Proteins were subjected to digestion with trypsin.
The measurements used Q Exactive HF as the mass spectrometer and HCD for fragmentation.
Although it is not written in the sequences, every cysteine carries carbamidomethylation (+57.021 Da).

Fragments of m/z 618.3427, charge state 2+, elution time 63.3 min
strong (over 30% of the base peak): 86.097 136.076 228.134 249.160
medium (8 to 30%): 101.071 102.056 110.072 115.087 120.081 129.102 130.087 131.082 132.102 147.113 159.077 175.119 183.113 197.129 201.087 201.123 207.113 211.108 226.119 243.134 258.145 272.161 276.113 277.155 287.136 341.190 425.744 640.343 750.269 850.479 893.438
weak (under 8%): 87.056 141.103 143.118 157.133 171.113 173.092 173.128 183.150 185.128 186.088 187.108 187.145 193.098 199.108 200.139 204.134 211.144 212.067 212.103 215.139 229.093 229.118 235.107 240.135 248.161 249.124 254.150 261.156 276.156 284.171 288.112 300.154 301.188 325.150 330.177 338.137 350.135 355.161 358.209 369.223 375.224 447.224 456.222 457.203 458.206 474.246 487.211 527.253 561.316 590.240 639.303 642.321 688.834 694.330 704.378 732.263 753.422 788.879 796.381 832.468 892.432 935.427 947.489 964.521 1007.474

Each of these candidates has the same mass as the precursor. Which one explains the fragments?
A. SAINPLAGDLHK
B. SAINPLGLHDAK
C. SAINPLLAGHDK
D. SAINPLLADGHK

Chosen: D (SAINPLLADGHK).

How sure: secure, 99%
Assignments: imm L/I 86.097; imm N 87.056; imm H 110.072; y1-18 129.102; y1-17 130.087; a2 131.082; y1 147.113; b2 159.077; b3-18 254.150; b3 272.161; y2 284.171; internal LAD 300.154; y3 341.190; y8^2+ 425.744; y4 456.222; y9-17^2+ 474.246; y5 527.253; y6 640.343; y7 753.422; y8-18 832.468; y8 850.479; y9-17 947.489; y9 964.521